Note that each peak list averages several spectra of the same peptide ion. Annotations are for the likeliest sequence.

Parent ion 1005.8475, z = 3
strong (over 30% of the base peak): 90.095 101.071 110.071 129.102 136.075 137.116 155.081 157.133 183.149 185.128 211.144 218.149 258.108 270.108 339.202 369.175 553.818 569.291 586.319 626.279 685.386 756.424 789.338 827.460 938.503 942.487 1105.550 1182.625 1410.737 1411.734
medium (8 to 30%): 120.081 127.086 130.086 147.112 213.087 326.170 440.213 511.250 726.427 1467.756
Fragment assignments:
y1: 147.11
y2: 218.15
b2: 185.13
b6: 726.43
b8: 938.50
b10: 1182.63
b12: 1410.74
b13: 1467.76
y1-H2O: 129.10
y1-NH3: 130.09
a2: 157.13
internal-DAA: 258.11
internal-DGP: 270.11
internal-PDL: 326.17
internal-PLQ: 339.20
immonium Q: 101.07
immonium Y: 136.08
b12 M+1: 1411.73
Sequence: LAQEKRPDLMIDGPLQYDAAVM(cam)ADVAK
Estimated confidence: 0.80
Competing matches: LAQEKRPDLMIDGPLQYD(cam)AAVMADVAK (0.05)
Protein: Phosphate acetyltransferase (pta, P0A9M8); Location: 611-637; Taxon: Escherichia coli

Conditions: Derived from Escherichia coli. The experiment used HCD for fragmentation.